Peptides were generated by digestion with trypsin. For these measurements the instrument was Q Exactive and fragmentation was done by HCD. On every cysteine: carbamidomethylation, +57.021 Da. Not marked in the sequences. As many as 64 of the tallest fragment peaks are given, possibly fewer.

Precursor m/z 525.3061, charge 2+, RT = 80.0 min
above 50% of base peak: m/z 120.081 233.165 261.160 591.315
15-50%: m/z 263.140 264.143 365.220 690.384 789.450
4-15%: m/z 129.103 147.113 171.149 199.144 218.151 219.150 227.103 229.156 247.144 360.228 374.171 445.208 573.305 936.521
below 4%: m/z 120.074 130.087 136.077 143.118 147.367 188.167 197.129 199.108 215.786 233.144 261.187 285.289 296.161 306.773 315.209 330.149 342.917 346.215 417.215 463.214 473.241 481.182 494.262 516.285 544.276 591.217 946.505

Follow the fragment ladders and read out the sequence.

The neutral mass of the precursor (m/z 525.3061, 2+) is 1048.598 Da.

Reading the y ions from the C-terminus, with water plus a proton (19.018) as the start:
y1 147.113: +128.095 = K
y2 218.151: +71.038 = A
y3 365.220: +147.069 = F
y4 494.262: +129.042 = E
y5 591.315: +97.053 = P
y6 690.384: +99.069 = V
y7 789.450: +99.066 = V
y8 936.521: +147.071 = F
The last y ion falls 113.08 short of MH+, which corresponds to L/I

b series (read from the N-terminus; start 1.007, a proton):
b2 261.160: +260.153 = possibly F + L/I
b3 360.228: +99.068 = V

The peptide comes out as LFVVPEFAK, calculated mass 1048.596 Da. Note that the steps do not separate L from I.

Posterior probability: 99%
Annotation:
F immonium: 120.081
y1-H2O: 129.103
y1-NH3: 130.087
y1: 147.113
int. VV-CO: 171.149
int. VP: 197.129
int. PE-CO: 199.108
int. VV: 199.144
y2: 218.151
int. FV-CO: 219.150
int. PE: 227.103
a2: 233.165
int. FV: 247.144
b2: 261.160
y5++: 296.161
int. FVV: 346.215
b3: 360.228
y3: 365.220
int. PEF: 374.171
int. PEFA: 445.208
int. VPEF: 473.241
y4: 494.262
y5-H2O: 573.305
y5: 591.315
y6: 690.384
y7: 789.450
y8: 936.521